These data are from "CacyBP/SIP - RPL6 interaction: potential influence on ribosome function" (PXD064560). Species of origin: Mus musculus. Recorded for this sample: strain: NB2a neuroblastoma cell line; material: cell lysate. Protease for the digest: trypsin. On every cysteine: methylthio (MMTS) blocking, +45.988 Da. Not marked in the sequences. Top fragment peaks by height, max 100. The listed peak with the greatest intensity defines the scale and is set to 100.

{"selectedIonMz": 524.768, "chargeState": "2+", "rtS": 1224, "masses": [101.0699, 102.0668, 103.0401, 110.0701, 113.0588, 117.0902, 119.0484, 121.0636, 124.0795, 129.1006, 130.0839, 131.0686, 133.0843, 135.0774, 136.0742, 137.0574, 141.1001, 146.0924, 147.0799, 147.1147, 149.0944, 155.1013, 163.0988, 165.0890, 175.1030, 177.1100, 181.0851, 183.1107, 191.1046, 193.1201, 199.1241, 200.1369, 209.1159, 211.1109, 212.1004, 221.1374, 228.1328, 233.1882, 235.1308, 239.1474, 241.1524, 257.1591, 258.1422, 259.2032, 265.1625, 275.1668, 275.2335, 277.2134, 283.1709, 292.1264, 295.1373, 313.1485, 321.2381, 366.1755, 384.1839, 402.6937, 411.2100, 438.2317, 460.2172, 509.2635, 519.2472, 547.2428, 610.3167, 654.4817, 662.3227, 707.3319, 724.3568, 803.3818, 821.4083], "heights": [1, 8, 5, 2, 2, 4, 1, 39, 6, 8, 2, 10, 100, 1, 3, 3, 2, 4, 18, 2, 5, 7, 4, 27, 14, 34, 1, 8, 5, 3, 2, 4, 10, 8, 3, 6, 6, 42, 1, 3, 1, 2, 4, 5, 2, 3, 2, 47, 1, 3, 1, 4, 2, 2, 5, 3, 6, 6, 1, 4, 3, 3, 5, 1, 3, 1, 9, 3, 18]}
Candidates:
* INPNTAYQK, probability 90%
Formula: C46H73N13O15; Calculated monoisotopic mass: 1047.5349 Da; Bond coverage: 7 of 8; Precursor neutral mass: 1047.521 Da
Annotation: y1 (147.1147), y2 (275.1668), y3 (438.2317), y4 (509.2635), y5 (610.3167), y6 (724.3568), y7 (821.4083), y7²⁺ (411.2100), b2 (228.1328), y1-H2O (129.1006), y1-NH3 (130.0839), y2-H2O (257.1591), y2-NH3 (258.1422), y6-NH3 (707.3319), y7-NH3²⁺ (402.6937), a2 (200.1369), imm. Q (101.0699), imm. Y (136.0742)